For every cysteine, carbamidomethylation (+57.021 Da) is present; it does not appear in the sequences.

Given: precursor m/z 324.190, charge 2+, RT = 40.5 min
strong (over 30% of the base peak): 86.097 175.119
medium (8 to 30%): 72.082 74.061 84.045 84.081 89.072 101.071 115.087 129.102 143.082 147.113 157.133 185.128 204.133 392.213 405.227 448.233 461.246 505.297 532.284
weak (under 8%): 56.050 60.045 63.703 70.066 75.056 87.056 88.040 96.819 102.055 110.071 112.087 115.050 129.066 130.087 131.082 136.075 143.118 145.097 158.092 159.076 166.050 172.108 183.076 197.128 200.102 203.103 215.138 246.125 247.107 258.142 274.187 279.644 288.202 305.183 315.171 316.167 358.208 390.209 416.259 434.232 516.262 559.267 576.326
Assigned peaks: y1+ (147.113), y2+ (204.133), y3+ (305.183), y4+ (392.213), y5+ (505.297), b2+ (143.082), y1-H2O+ (129.102), y1-NH3+ (130.087), a2+ (115.087), imm. S (60.045), imm. T (74.061), imm. K-NH3 (84.081), imm. L/I (86.097)
Match: AAISTGK - 99%
Mods: none
Formula: C27H50N8O10
Theoretical neutral mass: 646.3650 Da
Bonds covered: 5 of 6
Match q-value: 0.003
Measured neutral mass: 646.365 Da
Order taken from the database: none

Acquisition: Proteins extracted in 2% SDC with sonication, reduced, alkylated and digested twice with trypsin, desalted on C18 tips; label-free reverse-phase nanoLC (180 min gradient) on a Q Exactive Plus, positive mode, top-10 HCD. Recorded for this sample: organism: Synechococcus; treatment: uninfected. The digest was prepared with trypsin. Fragmentation: HCD.